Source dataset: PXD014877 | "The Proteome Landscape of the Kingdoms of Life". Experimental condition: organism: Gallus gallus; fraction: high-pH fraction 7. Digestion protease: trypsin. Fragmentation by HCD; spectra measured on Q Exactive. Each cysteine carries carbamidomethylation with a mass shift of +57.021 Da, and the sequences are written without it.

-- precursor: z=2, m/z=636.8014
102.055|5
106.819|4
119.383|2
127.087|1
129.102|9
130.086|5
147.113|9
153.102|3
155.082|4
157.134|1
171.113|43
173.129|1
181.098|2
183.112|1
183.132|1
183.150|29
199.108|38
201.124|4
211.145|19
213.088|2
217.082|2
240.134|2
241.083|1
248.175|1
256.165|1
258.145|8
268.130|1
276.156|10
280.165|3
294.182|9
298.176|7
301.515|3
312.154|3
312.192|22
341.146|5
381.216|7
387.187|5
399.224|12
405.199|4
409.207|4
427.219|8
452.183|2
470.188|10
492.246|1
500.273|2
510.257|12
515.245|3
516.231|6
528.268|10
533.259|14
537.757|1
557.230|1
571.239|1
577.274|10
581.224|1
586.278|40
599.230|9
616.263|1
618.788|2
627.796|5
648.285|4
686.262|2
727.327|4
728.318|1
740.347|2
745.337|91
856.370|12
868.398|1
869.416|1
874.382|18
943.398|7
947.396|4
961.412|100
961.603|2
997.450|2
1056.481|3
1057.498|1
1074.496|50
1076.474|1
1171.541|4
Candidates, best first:
* TPLSEPDQEEK 99%
Modified residues: none
Chemical formula: C53H85N13O23
Mass error: +0.1 ppm
Cleavages seen: 10 of 10
Ions assigned:
* 102.06 = E immonium
* 129.10 = y1-H2O+
* 130.09 = y1-NH3+
* 147.11 = y1+
* 171.11 = a2+
* 173.13 = internal-LS-CO
* 181.10 = b2-H2O+
* 183.11 = internal-LS-H2O
* 183.15 = internal-PL-CO
* 199.11 = b2+
* 201.12 = internal-LS
* 211.15 = internal-PL
* 213.09 = internal-PD
* 217.08 = internal-SE
* 258.15 = y2-H2O+
* 276.16 = y2+
* 280.17 = internal-PLS-H2O
* 294.18 = b3-H2O+
* 298.18 = internal-PLS
* 312.19 = b3+
* 341.15 = internal-PDQ
* 381.22 = b4-H2O+
* 387.19 = y3-H2O+
* 399.22 = b4+
* 405.20 = y3+
* 427.22 = internal-PLSE
* 470.19 = internal-EPDQ
* 500.27 = a5+
* 510.26 = b5-H2O+
* 515.25 = y4-H2O+
* 516.23 = y4-NH3+
* 528.27 = b5+
* 533.26 = y4+
* 537.76 = y9++
* 577.27 = y10-H2O++
* 586.28 = y10++
* 599.23 = internal-PDQEE
* 627.80 = parent-H2O++
* 648.29 = y5+
* 727.33 = y6-H2O+
* 728.32 = y6-NH3+
* 740.35 = b7+
* 745.34 = y6+
* 856.37 = y7-H2O+
* 868.40 = b8+
* 874.38 = y7+
* 943.40 = y8-H2O+
* 961.41 = y8+
* 997.45 = b9+
* 1056.48 = y9-H2O+
* 1074.50 = y9+
* 1171.54 = y10+